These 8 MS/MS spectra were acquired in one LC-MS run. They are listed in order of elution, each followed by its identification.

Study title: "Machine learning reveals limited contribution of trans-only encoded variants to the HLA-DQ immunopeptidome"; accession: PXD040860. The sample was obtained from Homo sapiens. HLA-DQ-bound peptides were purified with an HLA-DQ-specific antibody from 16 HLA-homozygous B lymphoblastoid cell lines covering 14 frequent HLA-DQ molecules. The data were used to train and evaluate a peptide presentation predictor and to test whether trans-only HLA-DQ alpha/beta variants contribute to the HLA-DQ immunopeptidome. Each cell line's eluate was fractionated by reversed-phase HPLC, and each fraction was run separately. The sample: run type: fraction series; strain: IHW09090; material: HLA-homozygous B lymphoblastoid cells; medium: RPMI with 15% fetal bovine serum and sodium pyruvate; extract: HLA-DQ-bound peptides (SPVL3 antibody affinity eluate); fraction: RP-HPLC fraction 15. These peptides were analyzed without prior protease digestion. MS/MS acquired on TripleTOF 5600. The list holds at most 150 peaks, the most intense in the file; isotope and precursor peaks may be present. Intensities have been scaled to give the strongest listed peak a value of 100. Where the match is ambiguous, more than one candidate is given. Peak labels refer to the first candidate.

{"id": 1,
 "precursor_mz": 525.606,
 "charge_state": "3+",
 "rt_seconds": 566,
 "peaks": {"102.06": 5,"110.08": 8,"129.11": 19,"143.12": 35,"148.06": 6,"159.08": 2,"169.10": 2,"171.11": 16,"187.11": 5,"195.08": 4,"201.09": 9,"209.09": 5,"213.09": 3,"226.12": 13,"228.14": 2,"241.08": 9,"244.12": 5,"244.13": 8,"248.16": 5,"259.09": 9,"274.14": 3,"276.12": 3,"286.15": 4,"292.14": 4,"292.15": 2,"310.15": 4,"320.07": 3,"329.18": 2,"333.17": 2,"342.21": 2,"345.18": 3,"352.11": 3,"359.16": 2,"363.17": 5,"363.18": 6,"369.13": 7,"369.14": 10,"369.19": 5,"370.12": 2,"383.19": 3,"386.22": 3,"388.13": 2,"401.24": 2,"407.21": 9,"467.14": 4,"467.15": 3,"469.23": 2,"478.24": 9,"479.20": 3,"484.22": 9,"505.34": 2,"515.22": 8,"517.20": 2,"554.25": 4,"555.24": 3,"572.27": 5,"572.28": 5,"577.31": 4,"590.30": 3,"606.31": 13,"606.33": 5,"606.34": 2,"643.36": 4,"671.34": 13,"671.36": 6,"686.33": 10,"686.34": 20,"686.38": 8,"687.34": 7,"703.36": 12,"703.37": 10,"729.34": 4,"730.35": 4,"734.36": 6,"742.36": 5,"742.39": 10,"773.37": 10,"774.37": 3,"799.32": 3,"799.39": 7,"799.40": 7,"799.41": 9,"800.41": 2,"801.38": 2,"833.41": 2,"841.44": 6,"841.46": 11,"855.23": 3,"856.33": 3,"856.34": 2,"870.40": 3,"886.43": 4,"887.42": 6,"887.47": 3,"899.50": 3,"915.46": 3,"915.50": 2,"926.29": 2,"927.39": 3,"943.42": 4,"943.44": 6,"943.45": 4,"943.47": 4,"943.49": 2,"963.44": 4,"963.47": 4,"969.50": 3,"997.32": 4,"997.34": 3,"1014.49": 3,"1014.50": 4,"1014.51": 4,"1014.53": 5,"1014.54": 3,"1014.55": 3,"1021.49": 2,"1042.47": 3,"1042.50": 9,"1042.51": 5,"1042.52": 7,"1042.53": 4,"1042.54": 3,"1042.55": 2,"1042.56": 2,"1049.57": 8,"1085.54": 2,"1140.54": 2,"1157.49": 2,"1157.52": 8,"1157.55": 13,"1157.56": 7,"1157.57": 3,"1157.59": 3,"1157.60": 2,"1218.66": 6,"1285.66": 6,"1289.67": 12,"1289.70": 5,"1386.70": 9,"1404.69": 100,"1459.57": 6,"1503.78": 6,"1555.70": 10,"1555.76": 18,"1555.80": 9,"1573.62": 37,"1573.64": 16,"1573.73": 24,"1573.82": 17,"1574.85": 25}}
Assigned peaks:
y2 +KT: 248.16
y3 +D: 363.18
y6 +SGV: 606.31
y7 +Q: 734.36
y8 +V: 833.41
y12: 1218.66
y13 +A: 1289.67
y14 +D: 1404.69
y15 +V: 1503.78
b2 +AV: 171.11
b3 +D: 286.15
b7: 671.34
b8 +A: 742.39
b9 +V: 841.46
b10 +Q: 969.50
y3-H2O: 345.18
y9-H2O: 886.43
y9-NH3: 887.47
y10-H2O: 943.47
y14-H2O: 1386.70
a2: 143.12
a7: 643.36
int GAV: 228.14
int SGVD: 359.16
int ATRG: 386.22
Interpretation: AVDATRGAVQSGVDKT (99%)
Calculated monoisotopic mass: 1573.8060 Da; Matched intensity: 28%; Cleavages seen: 10 of 15; Observed mass: 1573.796 Da; Order taken from the database: T5-G7, S11-V13, K15-T16

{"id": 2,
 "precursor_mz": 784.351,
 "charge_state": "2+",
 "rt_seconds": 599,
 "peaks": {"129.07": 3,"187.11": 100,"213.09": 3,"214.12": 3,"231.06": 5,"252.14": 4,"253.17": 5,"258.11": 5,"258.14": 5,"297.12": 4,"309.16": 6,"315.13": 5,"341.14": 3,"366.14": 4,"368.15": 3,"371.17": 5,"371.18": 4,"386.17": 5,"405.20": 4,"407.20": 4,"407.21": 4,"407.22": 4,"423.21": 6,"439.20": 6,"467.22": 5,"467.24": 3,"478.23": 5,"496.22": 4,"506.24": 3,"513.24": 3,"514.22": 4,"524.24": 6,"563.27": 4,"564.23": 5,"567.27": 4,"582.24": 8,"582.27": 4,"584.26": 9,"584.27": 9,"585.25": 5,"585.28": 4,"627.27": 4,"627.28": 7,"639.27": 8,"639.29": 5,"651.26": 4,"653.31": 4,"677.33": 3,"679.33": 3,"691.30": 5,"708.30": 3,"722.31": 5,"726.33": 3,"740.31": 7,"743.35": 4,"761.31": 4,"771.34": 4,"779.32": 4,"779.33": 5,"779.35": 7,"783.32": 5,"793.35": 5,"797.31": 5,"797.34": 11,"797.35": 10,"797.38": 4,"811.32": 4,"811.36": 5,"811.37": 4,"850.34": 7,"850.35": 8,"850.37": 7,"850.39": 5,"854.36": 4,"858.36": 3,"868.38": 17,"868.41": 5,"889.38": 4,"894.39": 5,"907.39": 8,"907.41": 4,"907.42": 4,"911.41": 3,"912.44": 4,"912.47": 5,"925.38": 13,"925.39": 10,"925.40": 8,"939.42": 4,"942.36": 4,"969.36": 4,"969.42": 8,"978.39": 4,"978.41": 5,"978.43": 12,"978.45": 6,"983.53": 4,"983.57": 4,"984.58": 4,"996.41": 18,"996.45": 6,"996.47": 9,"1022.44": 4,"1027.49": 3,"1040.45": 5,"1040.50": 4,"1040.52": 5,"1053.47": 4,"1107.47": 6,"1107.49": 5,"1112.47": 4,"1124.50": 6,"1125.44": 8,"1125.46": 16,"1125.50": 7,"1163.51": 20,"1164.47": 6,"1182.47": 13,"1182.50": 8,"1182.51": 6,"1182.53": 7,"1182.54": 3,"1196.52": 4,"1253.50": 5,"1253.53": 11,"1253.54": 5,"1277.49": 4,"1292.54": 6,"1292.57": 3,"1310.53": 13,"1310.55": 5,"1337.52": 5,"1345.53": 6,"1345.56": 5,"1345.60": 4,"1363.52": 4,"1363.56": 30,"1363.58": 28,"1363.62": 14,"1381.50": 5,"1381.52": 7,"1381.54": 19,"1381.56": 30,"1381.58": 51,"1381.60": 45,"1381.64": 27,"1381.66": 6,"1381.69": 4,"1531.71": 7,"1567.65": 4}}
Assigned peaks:
y2 +PA: 187.11
y3 +A: 258.14
y10: 771.34
b3 +GPP: 252.14
b4 +G: 309.16
b6 +SQ: 524.24
b7 +D: 639.27
b9 +SA: 797.34
b10 +A: 868.38
b11 +G: 925.40
b12 +A: 996.45
b13 +E: 1125.50
b14 +G: 1182.50
b15 +A: 1253.54
b16 +G: 1310.55
b17 +A: 1381.60
y12-H2O: 911.41
b6-H2O: 506.24
b8-H2O: 708.30
b9-H2O: 779.33
b10-H2O: 850.37
b11-H2O: 907.39
b12-H2O: 978.43
b13-H2O: 1107.47
b14-H2O: 1164.47
b16-H2O: 1292.54
b17-H2O: 1363.58
int GAE: 258.11
int GAEG: 315.13
int PPGSQ: 467.22
Interpretation: GPPGSQDSAAGAEGAGAPA (99%)
Calculated monoisotopic mass: 1566.6910 Da; Matched intensity: 31%; Cleavages seen: 13 of 18; Observed mass: 1566.687 Da; Order taken from the database: G1-P3, S5-Q6, S8-A9, P18-A19

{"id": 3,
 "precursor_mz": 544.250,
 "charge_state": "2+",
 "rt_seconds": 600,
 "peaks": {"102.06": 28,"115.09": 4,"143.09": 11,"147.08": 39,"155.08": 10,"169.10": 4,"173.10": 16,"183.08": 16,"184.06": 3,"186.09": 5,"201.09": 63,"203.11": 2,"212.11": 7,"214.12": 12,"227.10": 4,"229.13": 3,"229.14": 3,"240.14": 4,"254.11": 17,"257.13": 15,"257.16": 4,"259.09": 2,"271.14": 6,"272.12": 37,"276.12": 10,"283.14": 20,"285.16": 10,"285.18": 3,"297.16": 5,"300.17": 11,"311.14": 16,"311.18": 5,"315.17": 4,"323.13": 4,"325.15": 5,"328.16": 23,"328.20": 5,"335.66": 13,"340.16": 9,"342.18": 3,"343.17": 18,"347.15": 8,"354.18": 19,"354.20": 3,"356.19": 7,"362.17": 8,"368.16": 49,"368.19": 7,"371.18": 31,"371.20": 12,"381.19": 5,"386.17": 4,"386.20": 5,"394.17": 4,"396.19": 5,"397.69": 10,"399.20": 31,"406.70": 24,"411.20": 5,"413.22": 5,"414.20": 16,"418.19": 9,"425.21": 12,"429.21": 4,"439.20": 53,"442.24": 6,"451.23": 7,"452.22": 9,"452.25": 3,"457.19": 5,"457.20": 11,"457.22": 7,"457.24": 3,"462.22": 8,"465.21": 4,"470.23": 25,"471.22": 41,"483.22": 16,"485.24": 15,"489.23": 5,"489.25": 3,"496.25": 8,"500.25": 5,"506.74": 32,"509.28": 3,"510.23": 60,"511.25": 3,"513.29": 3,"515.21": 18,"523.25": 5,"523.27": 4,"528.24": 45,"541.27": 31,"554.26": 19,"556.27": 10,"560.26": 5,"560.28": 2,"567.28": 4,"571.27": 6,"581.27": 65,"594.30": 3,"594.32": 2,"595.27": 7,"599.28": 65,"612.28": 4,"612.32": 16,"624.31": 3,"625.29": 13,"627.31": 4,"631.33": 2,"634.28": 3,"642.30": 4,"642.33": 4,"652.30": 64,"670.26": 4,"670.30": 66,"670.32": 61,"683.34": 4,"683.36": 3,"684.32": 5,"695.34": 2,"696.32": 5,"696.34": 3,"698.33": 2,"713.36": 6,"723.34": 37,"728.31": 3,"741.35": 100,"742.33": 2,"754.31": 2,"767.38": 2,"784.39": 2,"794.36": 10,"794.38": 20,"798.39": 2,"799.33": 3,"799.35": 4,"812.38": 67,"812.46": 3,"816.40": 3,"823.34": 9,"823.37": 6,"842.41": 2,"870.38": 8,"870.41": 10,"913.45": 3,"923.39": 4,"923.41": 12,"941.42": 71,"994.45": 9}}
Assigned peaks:
y2 +AG: 147.08
y3 +E: 276.12
y4 +A: 347.15
y5 +A: 418.19
y6 +A: 489.23
y7 +A: 560.26
y11: 816.40
b2 +EA: 201.09
b3 +A: 272.12
b5 +GG: 386.17
b6 +A: 457.20
b7 +A: 528.24
b8 +A: 599.28
b9 +A: 670.32
b10 +A: 741.35
b11 +A: 812.38
b12 +E: 941.42
y6-H2O: 471.22
y9-H2O: 684.32
y11-H2O: 798.39
b2-H2O: 183.08
b3-H2O: 254.11
b4-H2O: 311.14
b5-H2O: 368.16
b6-H2O: 439.20
b7-H2O: 510.23
b8-H2O: 581.27
b9-H2O: 652.30
b10-H2O: 723.34
b11-H2O: 794.38
b12-H2O: 923.41
b13-H2O: 994.45
a2: 173.10
a6: 429.21
a7: 500.25
a9: 642.33
a10: 713.36
a11: 784.39
int AA-CO: 115.09
int AA: 143.09
int AGG: 186.09
int AAA: 214.12
int AAGG: 257.13
int GAAA: 271.14
int AAAA: 285.16
int AAAE: 343.17
Interpretation: EAAGGAAAAAAEAG (99%)
Calculated monoisotopic mass: 1086.4942 Da; Matched intensity: 58%; Cleavages seen: 10 of 13; Observed mass: 1086.485 Da; Order taken from the database: E1-A2, A13-G14

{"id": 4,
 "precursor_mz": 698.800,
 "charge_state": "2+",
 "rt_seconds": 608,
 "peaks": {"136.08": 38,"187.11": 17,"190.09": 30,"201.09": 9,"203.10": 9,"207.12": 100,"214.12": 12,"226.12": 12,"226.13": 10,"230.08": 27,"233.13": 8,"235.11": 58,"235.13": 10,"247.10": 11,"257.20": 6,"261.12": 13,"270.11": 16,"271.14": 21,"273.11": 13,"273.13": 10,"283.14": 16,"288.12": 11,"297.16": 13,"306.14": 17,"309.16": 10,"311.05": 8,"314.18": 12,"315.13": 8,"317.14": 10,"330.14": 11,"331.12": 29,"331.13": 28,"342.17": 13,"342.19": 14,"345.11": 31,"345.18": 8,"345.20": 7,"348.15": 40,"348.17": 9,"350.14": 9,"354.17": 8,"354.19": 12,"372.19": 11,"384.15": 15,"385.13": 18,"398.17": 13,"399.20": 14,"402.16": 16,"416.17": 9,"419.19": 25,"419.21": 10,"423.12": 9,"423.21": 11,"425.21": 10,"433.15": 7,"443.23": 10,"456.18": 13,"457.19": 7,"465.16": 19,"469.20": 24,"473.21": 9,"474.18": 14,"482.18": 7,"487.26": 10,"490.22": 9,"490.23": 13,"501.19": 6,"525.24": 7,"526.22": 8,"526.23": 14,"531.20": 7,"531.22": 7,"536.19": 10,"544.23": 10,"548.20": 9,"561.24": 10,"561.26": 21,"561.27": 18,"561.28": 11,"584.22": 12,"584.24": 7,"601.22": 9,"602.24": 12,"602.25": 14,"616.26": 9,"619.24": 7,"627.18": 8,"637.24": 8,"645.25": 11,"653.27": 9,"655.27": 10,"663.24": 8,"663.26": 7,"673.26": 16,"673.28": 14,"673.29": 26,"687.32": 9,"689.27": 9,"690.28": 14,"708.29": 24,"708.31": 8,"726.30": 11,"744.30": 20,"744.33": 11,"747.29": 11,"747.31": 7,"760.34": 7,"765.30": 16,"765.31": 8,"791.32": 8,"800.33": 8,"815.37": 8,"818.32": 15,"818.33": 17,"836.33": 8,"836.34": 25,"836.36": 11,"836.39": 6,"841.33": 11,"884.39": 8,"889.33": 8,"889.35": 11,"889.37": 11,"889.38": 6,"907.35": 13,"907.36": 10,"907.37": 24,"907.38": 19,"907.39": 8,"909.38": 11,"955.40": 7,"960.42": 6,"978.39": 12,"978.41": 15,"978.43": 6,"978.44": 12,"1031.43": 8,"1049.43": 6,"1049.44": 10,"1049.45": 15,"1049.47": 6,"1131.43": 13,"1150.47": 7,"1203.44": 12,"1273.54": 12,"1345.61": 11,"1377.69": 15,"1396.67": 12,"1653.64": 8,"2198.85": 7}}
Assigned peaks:
y2 +NG: 190.09
y3 +G: 247.10
y4 +T: 348.15
y5 +A: 419.19
y6 +A: 490.23
y7 +A: 561.27
y10 +AGA: 760.34
b2 +AY: 235.11
b3 +A: 306.14
b5 +DD: 536.19
b6 +T: 637.24
b7 +A: 708.29
b8 +G: 765.30
b9 +A: 836.34
b10 +A: 907.38
b11 +A: 978.41
b12 +A: 1049.45
b13 +T: 1150.47
y3-NH3: 230.08
y4-H2O: 330.14
y4-NH3: 331.12
y5-NH3: 402.16
y6-NH3: 473.21
y7-NH3: 544.23
b6-H2O: 619.24
b8-H2O: 747.29
b9-H2O: 818.33
b10-H2O: 889.37
b11-H2O: 960.42
b12-H2O: 1031.43
a2: 207.12
parent-NH3++: 690.28
int AAA: 214.12
int DTA-H2O: 270.11
int AGAA: 271.14
int TGN: 273.11
int DTA: 288.12
int YAD: 350.14
int YADD: 465.16
imm Y: 136.08
Interpretation: AYADDTAGAAAATGNG (99%)
Calculated monoisotopic mass: 1395.5903 Da; Matched intensity: 39%; Cleavages seen: 12 of 15; Observed mass: 1395.585 Da; Order taken from the database: A1-Y2, N15-G16

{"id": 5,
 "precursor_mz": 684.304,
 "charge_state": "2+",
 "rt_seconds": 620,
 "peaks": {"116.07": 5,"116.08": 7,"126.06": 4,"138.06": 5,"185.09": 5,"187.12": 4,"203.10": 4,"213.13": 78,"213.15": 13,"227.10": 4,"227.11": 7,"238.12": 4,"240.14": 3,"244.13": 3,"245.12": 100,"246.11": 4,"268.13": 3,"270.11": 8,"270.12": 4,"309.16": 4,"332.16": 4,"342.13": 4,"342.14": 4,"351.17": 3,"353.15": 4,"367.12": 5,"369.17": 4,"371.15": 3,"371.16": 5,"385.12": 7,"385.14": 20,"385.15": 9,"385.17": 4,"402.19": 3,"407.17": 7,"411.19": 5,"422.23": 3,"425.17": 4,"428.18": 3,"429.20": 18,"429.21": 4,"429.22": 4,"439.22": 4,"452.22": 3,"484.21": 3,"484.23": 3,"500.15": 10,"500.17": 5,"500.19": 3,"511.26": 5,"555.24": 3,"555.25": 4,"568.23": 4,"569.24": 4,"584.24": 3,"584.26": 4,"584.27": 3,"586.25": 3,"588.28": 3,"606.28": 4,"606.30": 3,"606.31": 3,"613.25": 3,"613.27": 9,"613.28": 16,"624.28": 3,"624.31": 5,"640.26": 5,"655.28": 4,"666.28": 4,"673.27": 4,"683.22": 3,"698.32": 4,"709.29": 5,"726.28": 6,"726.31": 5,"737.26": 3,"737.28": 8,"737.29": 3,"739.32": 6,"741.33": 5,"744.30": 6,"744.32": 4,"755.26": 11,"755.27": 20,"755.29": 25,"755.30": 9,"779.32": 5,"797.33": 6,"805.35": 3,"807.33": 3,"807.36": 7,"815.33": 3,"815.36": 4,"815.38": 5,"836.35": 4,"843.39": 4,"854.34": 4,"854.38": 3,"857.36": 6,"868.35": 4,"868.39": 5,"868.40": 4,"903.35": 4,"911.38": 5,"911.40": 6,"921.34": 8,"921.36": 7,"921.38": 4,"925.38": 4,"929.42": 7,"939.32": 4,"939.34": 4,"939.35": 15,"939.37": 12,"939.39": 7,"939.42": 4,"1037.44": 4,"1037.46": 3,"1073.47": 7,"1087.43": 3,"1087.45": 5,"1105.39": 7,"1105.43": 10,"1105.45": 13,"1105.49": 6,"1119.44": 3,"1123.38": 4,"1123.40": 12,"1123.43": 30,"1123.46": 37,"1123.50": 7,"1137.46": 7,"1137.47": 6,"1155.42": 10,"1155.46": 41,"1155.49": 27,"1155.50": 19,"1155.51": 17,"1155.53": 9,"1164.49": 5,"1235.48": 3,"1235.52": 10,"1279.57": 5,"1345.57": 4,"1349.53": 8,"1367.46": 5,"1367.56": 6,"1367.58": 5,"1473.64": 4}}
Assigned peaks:
y1 +P: 116.07
y2 +P: 213.13
y4 +PE: 439.22
y7 +AGG: 624.31
b2 +SP: 185.09
b7: 586.25
b8 +S: 673.27
b9 +A: 744.32
b10 +A: 815.36
b12 +GG: 929.42
b14 +PE: 1155.49
y7-H2O: 606.28
b3-H2O: 268.13
b7-H2O: 568.23
b8-H2O: 655.28
b9-H2O: 726.31
b11-H2O: 854.38
b12-H2O: 911.38
b14-H2O: 1137.47
Interpretation: SPTEGGGSAAGGPEPP (90%)
Calculated monoisotopic mass: 1366.6001 Da; Matched intensity: 16%; Cleavages seen: 8 of 15; Observed mass: 1366.593 Da; Order taken from the database: S1-P2, T3-G7, P13-E14

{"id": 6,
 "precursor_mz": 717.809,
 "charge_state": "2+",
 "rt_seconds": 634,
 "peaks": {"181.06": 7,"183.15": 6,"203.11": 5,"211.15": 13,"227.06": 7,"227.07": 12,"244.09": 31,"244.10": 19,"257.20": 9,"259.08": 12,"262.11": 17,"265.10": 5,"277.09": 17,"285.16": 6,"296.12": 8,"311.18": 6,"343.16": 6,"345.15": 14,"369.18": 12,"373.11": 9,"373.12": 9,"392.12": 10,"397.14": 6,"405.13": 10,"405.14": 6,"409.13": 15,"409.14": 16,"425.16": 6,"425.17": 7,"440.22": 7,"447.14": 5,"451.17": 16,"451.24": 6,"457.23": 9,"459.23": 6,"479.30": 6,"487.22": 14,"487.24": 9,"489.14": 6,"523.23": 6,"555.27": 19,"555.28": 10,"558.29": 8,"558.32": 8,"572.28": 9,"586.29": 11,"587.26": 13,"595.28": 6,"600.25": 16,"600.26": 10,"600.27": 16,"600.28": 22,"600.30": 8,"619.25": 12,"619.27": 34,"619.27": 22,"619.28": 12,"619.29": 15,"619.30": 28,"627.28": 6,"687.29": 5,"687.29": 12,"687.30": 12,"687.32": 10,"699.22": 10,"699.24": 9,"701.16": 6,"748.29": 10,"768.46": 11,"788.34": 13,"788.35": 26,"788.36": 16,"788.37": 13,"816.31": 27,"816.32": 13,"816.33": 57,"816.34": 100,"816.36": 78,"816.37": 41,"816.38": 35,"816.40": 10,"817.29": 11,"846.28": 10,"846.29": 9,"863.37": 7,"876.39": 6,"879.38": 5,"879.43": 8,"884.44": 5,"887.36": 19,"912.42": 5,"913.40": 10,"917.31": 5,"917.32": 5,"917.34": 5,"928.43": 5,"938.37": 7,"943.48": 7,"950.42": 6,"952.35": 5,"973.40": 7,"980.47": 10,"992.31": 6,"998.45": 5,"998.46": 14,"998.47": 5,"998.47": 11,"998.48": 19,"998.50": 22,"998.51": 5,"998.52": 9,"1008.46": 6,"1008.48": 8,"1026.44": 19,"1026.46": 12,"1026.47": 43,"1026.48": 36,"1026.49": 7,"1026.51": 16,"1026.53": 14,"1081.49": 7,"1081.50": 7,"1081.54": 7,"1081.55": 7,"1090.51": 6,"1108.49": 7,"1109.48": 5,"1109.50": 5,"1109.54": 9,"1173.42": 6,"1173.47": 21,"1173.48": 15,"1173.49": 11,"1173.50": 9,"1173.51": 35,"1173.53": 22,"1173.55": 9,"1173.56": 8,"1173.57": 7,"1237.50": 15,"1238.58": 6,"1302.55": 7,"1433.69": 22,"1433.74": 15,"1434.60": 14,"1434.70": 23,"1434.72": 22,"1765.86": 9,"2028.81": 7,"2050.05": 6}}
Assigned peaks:
y2 +EN: 262.11
y3 +M[Oxidation]: 409.14
y5 +PL: 619.27
b6: 600.27
b7 +S: 687.30
b8 +E: 816.34
b9 +P: 913.40
b10 +L: 1026.48
b11 +M[Oxidation]: 1173.53
b11++: 587.26
b12 +E: 1302.55
y2-H2O: 244.09
y3-CH4SO: 345.15
y3-NH3: 392.12
y5-CH4SO: 555.28
b10-H2O: 1008.48
b12-CH4SO: 1238.58
a6: 572.28
a8: 788.35
a10: 998.48
parent: 1434.60
Interpretation: DDGRGVSEPLM[Oxidation]EN (99%)
Calculated monoisotopic mass: 1433.6093 Da; Matched intensity: 21%; Cleavages seen: 7 of 12; Observed mass: 1433.603 Da; Order taken from the database: D1-V6

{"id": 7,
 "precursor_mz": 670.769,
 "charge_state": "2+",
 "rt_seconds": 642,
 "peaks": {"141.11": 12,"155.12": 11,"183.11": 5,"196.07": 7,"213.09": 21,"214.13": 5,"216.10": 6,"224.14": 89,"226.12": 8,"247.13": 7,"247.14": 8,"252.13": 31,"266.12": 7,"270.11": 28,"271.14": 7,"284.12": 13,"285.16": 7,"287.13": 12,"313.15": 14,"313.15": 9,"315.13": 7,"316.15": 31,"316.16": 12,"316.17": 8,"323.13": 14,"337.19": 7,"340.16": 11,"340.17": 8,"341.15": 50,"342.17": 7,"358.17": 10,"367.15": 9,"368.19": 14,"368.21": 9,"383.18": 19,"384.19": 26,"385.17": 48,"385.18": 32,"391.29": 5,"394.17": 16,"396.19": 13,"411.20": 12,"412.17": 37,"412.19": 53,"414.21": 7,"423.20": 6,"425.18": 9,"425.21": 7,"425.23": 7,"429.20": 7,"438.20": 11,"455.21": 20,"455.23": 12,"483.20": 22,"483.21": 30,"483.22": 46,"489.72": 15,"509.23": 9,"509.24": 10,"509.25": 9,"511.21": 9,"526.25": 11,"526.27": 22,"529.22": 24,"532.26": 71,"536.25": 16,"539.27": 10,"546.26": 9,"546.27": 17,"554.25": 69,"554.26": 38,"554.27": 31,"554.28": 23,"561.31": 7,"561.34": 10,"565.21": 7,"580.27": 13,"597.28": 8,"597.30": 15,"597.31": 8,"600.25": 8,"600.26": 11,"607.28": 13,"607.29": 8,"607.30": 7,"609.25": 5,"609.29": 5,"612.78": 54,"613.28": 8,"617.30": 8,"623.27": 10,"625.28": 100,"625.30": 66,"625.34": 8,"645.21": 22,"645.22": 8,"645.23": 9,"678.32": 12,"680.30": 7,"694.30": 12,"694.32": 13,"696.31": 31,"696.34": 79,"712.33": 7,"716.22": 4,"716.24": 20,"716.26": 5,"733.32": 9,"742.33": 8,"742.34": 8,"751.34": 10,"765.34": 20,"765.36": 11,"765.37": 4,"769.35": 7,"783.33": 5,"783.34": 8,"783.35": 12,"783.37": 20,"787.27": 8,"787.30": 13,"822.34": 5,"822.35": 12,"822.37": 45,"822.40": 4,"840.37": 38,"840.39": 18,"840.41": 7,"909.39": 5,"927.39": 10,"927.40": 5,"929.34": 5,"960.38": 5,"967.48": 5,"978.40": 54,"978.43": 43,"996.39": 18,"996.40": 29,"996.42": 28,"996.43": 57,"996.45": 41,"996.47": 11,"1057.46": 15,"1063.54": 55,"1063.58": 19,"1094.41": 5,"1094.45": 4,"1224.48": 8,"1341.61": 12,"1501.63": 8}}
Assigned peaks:
y6: 716.26
y7 +A: 787.30
b4: 396.19
b5 +S: 483.22
b6 +A: 554.26
b7 +A: 625.30
b8 +S: 712.33
b9 +Q: 840.39
b6-H2O: 536.25
b7-H2O: 607.28
b8-H2O: 694.32
b9-H2O: 822.37
a3: 271.14
a4: 368.19
a5: 455.23
a6: 526.27
a7: 597.30
Interpretation: PNSPSAASQSYEC (90%)
Calculated monoisotopic mass: 1339.5350 Da; Matched intensity: 14%; Cleavages seen: 6 of 12; Observed mass: 1339.523 Da; Order taken from the database: P1-P4, S10-C13

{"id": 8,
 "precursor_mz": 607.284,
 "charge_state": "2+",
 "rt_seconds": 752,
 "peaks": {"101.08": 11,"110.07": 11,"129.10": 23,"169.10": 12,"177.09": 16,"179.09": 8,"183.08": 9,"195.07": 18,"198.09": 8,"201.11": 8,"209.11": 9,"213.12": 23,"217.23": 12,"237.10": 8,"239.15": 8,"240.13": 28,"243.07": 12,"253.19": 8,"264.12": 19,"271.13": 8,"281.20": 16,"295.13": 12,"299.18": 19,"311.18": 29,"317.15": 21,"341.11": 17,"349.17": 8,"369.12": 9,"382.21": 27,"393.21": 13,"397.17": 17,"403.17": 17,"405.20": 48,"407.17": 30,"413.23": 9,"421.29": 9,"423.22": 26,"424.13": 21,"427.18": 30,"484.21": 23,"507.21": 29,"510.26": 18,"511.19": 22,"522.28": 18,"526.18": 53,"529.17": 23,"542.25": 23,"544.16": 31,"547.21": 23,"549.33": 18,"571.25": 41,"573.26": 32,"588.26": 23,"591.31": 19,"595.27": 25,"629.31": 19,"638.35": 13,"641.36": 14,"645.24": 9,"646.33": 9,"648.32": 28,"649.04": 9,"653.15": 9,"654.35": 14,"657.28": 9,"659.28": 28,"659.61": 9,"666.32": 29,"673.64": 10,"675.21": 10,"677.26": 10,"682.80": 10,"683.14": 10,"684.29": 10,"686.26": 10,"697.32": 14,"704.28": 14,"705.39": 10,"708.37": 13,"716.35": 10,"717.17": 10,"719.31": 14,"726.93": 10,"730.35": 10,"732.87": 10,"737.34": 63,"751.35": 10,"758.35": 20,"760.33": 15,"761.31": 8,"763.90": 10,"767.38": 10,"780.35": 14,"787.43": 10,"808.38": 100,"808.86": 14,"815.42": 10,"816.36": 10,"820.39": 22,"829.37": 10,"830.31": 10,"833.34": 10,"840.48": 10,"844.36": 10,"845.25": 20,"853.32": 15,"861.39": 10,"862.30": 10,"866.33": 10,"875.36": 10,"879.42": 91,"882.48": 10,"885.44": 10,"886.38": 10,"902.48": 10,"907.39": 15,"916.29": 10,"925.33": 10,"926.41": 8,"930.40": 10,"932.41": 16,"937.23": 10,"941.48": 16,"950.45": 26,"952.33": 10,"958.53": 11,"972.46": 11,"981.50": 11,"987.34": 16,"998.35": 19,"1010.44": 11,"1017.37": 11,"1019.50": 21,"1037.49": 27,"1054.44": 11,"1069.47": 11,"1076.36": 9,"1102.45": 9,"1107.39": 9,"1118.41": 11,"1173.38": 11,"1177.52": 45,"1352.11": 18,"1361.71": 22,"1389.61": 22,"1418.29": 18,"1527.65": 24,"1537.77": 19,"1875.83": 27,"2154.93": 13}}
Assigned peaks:
y2 +SA: 177.09
y3 +S: 264.12
y9: 716.35
b2 +AP: 169.10
b3 +A: 240.13
b6 +EEP: 595.27
b7 +A: 666.32
b8 +A: 737.34
b9 +A: 808.38
b10 +A: 879.42
b11 +A: 950.45
b12 +S: 1037.49
y4-H2O: 317.15
b7-H2O: 648.32
b8-H2O: 719.31
b10-H2O: 861.39
b11-H2O: 932.41
b12-H2O: 1019.50
int PAAAA: 382.21
int PAEE: 427.18
Interpretation: APAEEPAAAAASSA (99%)
Calculated monoisotopic mass: 1212.5622 Da; Matched intensity: 24%; Cleavages seen: 10 of 13; Observed mass: 1212.553 Da; Order taken from the database: A1-P2, S13-A14